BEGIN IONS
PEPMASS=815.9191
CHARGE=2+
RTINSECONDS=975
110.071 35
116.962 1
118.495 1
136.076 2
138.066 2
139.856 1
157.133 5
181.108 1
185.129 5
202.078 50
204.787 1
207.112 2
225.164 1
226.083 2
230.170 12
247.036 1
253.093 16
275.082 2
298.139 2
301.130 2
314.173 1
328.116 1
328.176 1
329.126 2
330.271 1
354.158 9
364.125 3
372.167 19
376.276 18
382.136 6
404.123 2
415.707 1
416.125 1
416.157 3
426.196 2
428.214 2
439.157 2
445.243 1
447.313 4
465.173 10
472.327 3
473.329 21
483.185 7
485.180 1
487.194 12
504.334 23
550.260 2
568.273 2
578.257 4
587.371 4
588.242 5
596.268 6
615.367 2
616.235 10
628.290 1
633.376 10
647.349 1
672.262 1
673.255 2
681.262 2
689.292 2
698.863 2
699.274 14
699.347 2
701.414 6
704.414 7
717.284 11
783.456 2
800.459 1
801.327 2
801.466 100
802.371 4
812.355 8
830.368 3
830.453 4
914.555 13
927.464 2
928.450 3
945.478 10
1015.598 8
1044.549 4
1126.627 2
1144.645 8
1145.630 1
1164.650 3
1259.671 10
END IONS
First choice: AYHDETLPAEGAK(+229.16)
Confidence: 0.99
Could also be: n/a
Formula: C69[13C]4H112N17[15N]O24 | Error: +2.1 ppm | Intensity explained: 68% | Bond coverage: 11 of 12 | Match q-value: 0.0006 | From protein: Phosphomethylpyrimidine synthase (thiC, A0AAD1DWB7) | Measured neutral mass: 1629.824 Da
Assignments: 376.276 = y1, 447.313 = y2, 504.334 = y3, 633.376 = y4, 704.414 = y5, 801.466 = y6, 914.555 = y7, 1015.598 = y8, 1144.645 = y9, 1259.671 = y10, 698.863 = y11++, 372.167 = b3, 487.194 = b4, 616.235 = b5, 717.284 = b6, 830.368 = b7, 615.367 = y4-H2O, 783.456 = y6-H2O, 1126.627 = y9-H2O, 354.158 = b3-H2O, 699.274 = b6-H2O, 812.355 = b7-H2O, 207.112 = a2, 588.242 = a5, 689.292 = a6, 802.371 = a7, 253.093 = int HD, 298.139 = int PAE, 301.130 = int YH, 364.125 = int HDE-H2O, 382.136 = int HDE, 416.157 = int YHD, 426.196 = int PAEGA, 483.185 = int HDET, 110.071 = imm H, 136.076 = imm Y, 230.170 = whole tag

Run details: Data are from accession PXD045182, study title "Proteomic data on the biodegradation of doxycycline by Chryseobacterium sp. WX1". Sample origin: Chryseobacterium sp. P567. Digestion was done with trypsin. How were the spectra acquired? On Orbitrap Exploris 480, using HCD.